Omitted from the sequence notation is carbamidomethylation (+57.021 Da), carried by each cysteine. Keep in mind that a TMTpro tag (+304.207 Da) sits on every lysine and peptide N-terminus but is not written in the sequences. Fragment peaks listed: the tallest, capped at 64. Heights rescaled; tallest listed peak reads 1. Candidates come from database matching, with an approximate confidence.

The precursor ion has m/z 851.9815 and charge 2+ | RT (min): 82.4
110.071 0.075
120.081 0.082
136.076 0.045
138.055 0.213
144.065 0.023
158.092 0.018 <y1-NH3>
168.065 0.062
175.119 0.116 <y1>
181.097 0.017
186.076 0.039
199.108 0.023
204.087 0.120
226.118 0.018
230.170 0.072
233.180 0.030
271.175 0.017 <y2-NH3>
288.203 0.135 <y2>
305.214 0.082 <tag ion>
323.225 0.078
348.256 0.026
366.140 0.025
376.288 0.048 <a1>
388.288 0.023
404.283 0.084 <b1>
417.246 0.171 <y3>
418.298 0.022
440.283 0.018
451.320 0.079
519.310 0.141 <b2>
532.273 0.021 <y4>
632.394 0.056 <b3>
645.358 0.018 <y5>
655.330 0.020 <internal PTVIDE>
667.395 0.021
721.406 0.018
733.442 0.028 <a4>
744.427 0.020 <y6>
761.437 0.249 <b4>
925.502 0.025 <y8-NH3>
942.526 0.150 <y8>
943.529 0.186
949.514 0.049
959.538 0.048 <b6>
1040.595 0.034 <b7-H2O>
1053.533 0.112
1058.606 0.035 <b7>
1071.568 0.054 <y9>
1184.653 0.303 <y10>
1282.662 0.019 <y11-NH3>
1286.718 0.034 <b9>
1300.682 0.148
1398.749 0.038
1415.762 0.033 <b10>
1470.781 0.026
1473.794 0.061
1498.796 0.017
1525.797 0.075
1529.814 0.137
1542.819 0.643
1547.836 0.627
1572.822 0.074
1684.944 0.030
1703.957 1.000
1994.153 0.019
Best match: VDLEPTVIDEIR (99%)
Mods: only the fixed ones
Measured neutral mass: 1701.948 Da
Cleavage: one end was not made by the enzyme
Residues the ladder does not order: P5-T6

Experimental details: This one is from Rattus norvegicus. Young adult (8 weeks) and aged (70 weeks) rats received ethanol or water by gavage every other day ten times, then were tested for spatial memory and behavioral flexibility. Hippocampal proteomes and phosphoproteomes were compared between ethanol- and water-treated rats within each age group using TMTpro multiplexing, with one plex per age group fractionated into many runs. Sample conditions: material: hippocampus; time: young adult (8 weeks old at start); tmt mix: ethanol gavage and water gavage rats; fraction: 14. Proteolysis was carried out with trypsin. Tandem mass spectra were obtained on Q Exactive HF.